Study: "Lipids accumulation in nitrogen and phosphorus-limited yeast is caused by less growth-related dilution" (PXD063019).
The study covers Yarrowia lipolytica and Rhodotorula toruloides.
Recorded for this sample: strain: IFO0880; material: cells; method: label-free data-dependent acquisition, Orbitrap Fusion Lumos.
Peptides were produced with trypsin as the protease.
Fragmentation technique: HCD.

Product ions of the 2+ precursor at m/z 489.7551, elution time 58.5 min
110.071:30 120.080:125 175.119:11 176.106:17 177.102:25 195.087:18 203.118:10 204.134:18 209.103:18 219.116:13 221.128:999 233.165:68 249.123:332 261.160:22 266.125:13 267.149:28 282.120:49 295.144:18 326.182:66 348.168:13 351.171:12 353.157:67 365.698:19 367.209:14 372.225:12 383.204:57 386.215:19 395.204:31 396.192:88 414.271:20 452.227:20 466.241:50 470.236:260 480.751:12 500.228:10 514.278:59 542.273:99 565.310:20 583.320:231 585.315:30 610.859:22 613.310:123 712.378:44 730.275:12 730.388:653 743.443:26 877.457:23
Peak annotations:
326.182 → y_3
383.204 → y_4
470.236 → y_5
583.320 → y_6
730.388 → y_7
365.698 → y_7 2+
877.457 → y_8
249.123 → b_2
396.192 → b_3
452.227 → y_5-H2O
565.310 → y_6-H2O
712.378 → y_7-H2O
221.128 → a_2
480.751 → precursor-H2O 2+
195.087 → internal GH
209.103 → internal HA
233.165 → internal FI-CO
261.160 → internal FI
266.125 → internal GHA
267.149 → internal FF-CO
282.120 → internal SGH
295.144 → internal FF
353.157 → internal SGHA
395.204 → internal ISGH
110.071 → immonium H
120.080 → immonium F
Best candidate: TFFISGHAV
Probability: 99%
Mods: none
Formula: C47H67N11O12
Error: -1.4 ppm
Explained intensity: 84%
Cleavages seen: 6 of 8
Precursor neutral mass: 977.496 Da